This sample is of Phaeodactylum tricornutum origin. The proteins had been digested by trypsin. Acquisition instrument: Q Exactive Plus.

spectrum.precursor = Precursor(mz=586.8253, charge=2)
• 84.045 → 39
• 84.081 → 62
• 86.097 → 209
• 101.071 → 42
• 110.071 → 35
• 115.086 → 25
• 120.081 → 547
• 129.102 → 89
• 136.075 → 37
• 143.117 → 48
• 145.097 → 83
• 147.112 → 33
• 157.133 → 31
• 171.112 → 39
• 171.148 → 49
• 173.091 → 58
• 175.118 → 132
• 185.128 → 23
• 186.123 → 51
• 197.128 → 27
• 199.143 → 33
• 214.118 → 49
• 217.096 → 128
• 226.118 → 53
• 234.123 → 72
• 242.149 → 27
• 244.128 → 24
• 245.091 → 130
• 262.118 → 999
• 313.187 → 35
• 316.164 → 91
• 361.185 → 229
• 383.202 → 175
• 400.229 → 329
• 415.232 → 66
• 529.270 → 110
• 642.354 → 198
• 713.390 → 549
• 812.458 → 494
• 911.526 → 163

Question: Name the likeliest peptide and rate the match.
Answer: FNVVALEPQR 0.99

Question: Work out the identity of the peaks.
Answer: [(84.045, "immonium E-H2O"), (86.097, "immonium L/I"), (101.071, "immonium Q"), (120.081, "immonium F"), (143.117, "internal VA-CO"), (157.133, "internal AL-CO"), (171.112, "internal VA"), (171.148, "internal VV-CO"), (175.118, "y1+"), (185.128, "internal AL"), (186.123, "internal NV-CO"), (199.143, "internal VV"), (214.118, "internal NV"), (226.118, "internal PQ"), (234.123, "a2+"), (245.091, "b2-NH3+"), (262.118, "b2+"), (313.187, "internal NVV"), (361.185, "b3+"), (383.202, "y3-NH3+"), (400.229, "y3+"), (529.270, "y4+"), (642.354, "y5+"), (713.390, "y6+"), (812.458, "y7+"), (911.526, "y8+")]

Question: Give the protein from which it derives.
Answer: Small ribosomal subunit protein uS17 N-terminal domain-containing protein (PHATRDRAFT_28562, B7G2U6), residues 146 to 155.

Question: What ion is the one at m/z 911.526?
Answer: Peak at m/z 911.526, assigned y8+: the last 8 residues (VVALEPQR), charge 1+.